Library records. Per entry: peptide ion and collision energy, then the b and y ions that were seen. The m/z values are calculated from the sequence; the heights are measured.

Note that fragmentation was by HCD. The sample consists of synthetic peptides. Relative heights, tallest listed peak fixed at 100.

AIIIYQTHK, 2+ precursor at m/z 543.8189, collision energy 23
1. ion at 147.113, 13 "y1"
2. ion at 185.128, 43 "b2"
3. ion at 284.172, 3 "y2"
4. ion at 298.213, 48 "b3"
5. ion at 385.219, 8 "y3"
6. ion at 395.216, 8 "y6++"
7. ion at 411.297, 11 "b4"
8. ion at 451.758, 100 "y7++"
9. ion at 508.300, 11 "y8++"
10. ion at 513.278, 9 "y4"
11. ion at 676.341, 70 "y5"
12. ion at 789.425, 90 "y6"
13. ion at 902.509, 87 "y7"

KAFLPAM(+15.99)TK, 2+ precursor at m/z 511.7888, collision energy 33
1. ion at 147.113, 6 "y1"
2. ion at 200.139, 10 "b2"
3. ion at 248.160, 8 "y2"
4. ion at 282.147, 2 "y5++"
5. ion at 347.208, 7 "b3"
6. ion at 395.196, 11 "y3"
7. ion at 460.292, 14 "b4"
8. ion at 466.233, 5 "y4"
9. ion at 563.286, 100 "y5"
10. ion at 628.382, 5 "b6"
11. ion at 676.370, 18 "y6"
12. ion at 775.417, 1 "b7"
13. ion at 823.438, 25 "y7"
14. ion at 876.465, 3 "b8"
15. ion at 894.475, 22 "y8"

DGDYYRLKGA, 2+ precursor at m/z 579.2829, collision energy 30
1. ion at 147.076, 34 "y2"
2. ion at 173.056, 36 "b2"
3. ion at 275.171, 22 "y3"
4. ion at 288.083, 89 "b3"
5. ion at 388.255, 12 "y4"
6. ion at 435.745, 67 "y7++"
7. ion at 451.146, 14 "b4"
8. ion at 493.259, 25 "y8++"
9. ion at 506.248, 11 "b8++"
10. ion at 521.769, 100 "y9++"
11. ion at 534.759, 36 "b9++"
12. ion at 544.357, 31 "y5"
13. ion at 707.420, 65 "y6"
14. ion at 770.310, 29 "b6"
15. ion at 870.483, 40 "y7"
16. ion at 883.394, 43 "b7"
17. ion at 985.510, 20 "y8"
18. ion at 1011.489, 26 "b8"
19. ion at 1042.532, 4 "y9"

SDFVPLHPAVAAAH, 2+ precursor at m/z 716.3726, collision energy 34
1. ion at 156.077, 85 "y1"
2. ion at 203.066, 25 "b2"
3. ion at 227.114, 24 "y2"
4. ion at 298.151, 11 "y3"
5. ion at 318.677, 4 "y7++"
6. ion at 350.135, 100 "b3"
7. ion at 369.188, 13 "y4"
8. ion at 387.206, 27 "y8++"
9. ion at 443.748, 1 "y9++"
10. ion at 449.203, 9 "b4"
11. ion at 468.257, 7 "y5"
12. ion at 492.275, 30 "y10++"
13. ion at 539.294, 6 "y6"
14. ion at 541.809, 4 "y11++"
15. ion at 546.256, 4 "b5"
16. ion at 636.346, 76 "y7"
17. ion at 773.405, 13 "y8"
18. ion at 796.399, 9 "b7"
19. ion at 886.489, 3 "y9"
20. ion at 964.489, 2 "b9"
21. ion at 983.542, 46 "y10"
22. ion at 1063.557, 2 "b10"
23. ion at 1082.611, 2 "y11"
24. ion at 1134.594, 3 "b11"
25. ion at 1205.631, 4 "b12"
26. ion at 1276.668, 5 "b13"

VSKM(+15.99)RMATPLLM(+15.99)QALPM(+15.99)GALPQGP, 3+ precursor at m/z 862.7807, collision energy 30
1. ion at 116.071, 20 "y1"
2. ion at 173.092, 36 "y2"
3. ion at 301.151, 8 "y3"
4. ion at 398.203, 100 "y4"
5. ion at 461.236, 2 "b8++"
6. ion at 511.287, 6 "y5"
7. ion at 566.304, 3 "b10++"
8. ion at 696.364, 3 "b12++"
9. ion at 760.393, 5 "b13++"
10. ion at 795.912, 14 "b14++"
11. ion at 852.454, 21 "b15++"
12. ion at 883.434, 9 "y9"
13. ion at 921.464, 10 "b8"
14. ion at 974.498, 3 "b17++"
15. ion at 1003.009, 3 "b18++"
16. ion at 1038.527, 13 "b19++"
17. ion at 1063.052, 17 "y20++"
18. ion at 1095.069, 18 "b20++"
19. ion at 1207.625, 4 "b22++"
20. ion at 1244.685, 5 "b11"
21. ion at 1703.901, 7 "b15"

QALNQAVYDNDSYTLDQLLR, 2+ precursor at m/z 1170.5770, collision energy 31
1. ion at 175.119, 25 "y1"
2. ion at 200.103, 30 "b2"
3. ion at 288.203, 13 "y2"
4. ion at 313.187, 30 "b3"
5. ion at 401.287, 12 "y3"
6. ion at 427.230, 34 "b4"
7. ion at 529.346, 72 "y4"
8. ion at 555.289, 9 "b5"
9. ion at 612.317, 4 "y10++"
10. ion at 626.326, 13 "b6"
11. ion at 644.373, 29 "y5"
12. ion at 725.394, 10 "b7"
13. ion at 757.457, 17 "y6"
14. ion at 858.504, 26 "y7"
15. ion at 888.457, 2 "b8"
16. ion at 1021.568, 14 "y8"
17. ion at 1108.600, 45 "y9"
18. ion at 1223.627, 15 "y10"
19. ion at 1337.670, 37 "y11"
20. ion at 1452.697, 46 "y12"
21. ion at 1615.760, 100 "y13"
22. ion at 1714.828, 40 "y14"
23. ion at 1785.865, 28 "y15"
24. ion at 1913.924, 5 "y16"

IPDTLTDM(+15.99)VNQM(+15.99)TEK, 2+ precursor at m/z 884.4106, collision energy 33
1. ion at 147.113, 26 "y1"
2. ion at 211.144, 24 "b2"
3. ion at 276.155, 20 "y2"
4. ion at 326.171, 32 "b3"
5. ion at 377.203, 40 "y3"
6. ion at 427.219, 100 "b4"
7. ion at 506.726, 2 "y8++"
8. ion at 524.238, 37 "y4"
9. ion at 540.303, 17 "b5"
10. ion at 614.763, 4 "y10++"
11. ion at 641.350, 6 "b6"
12. ion at 652.297, 18 "y5"
13. ion at 671.305, 3 "y11++"
14. ion at 721.829, 3 "y12++"
15. ion at 756.377, 16 "b7"
16. ion at 766.340, 55 "y6"
17. ion at 779.342, 2 "y13++"
18. ion at 827.869, 44 "y14++"
19. ion at 865.408, 26 "y7"
20. ion at 903.413, 9 "b8"
21. ion at 1002.481, 8 "b9"
22. ion at 1012.444, 22 "y8"
23. ion at 1116.524, 5 "b10"
24. ion at 1127.471, 33 "y9"
25. ion at 1228.518, 54 "y10"
26. ion at 1244.583, 2 "b11"
27. ion at 1341.603, 16 "y11"
28. ion at 1442.650, 9 "y12"
29. ion at 1557.677, 12 "y13"
30. ion at 1654.730, 3 "y14"

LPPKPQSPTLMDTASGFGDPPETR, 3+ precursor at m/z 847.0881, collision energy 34
1. ion at 175.119, 3 "y1"
2. ion at 211.144, 5 "b2"
3. ion at 276.167, 8 "y2"
4. ion at 300.161, 5 "y5++"
5. ion at 473.771, 1 "b9++"
6. ion at 502.262, 4 "y4"
7. ion at 599.315, 100 "y5"
8. ion at 714.342, 1 "y6"
9. ion at 748.435, 1 "b7"
10. ion at 771.363, 3 "y7"
11. ion at 918.432, 2 "y8"
12. ion at 946.536, 4 "b9"
13. ion at 975.453, 5 "y9"
14. ion at 1059.620, 2 "b10"
15. ion at 1062.485, 6 "y10"
16. ion at 1133.522, 2 "y11"
17. ion at 1234.570, 1 "y12"
18. ion at 1349.597, 2 "y13"

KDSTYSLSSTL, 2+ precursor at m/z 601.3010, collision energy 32
1. ion at 132.102, 68 "y1"
2. ion at 233.150, 100 "y2"
3. ion at 244.129, 16 "b2"
4. ion at 320.182, 10 "y3"
5. ion at 331.161, 16 "b3"
6. ion at 441.714, 14 "b8++"
7. ion at 595.272, 29 "b5"
8. ion at 682.304, 64 "b6"
9. ion at 795.388, 75 "b7"
10. ion at 882.420, 48 "b8"
11. ion at 969.452, 39 "b9"
12. ion at 1070.500, 29 "b10"

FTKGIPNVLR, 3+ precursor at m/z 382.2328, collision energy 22
1. ion at 175.119, 6 "y1"
2. ion at 194.139, 3 "y3++"
3. ion at 249.123, 4 "b2"
4. ion at 251.161, 1 "y4++"
5. ion at 274.166, 2 "b5++"
6. ion at 288.203, 36 "y2"
7. ion at 299.687, 100 "y5++"
8. ion at 322.692, 8 "b6++"
9. ion at 377.218, 3 "b3"
10. ion at 379.713, 8 "b7++"
11. ion at 387.271, 31 "y3"
12. ion at 429.248, 1 "b8++"
13. ion at 434.240, 9 "b4"
14. ion at 448.787, 12 "y8++"
15. ion at 499.311, 22 "y9++"
16. ion at 501.314, 33 "y4"
17. ion at 547.324, 46 "b5"
18. ion at 598.367, 19 "y5"
19. ion at 644.377, 1 "b6"
20. ion at 758.420, 10 "b7"
21. ion at 768.473, 4 "y7"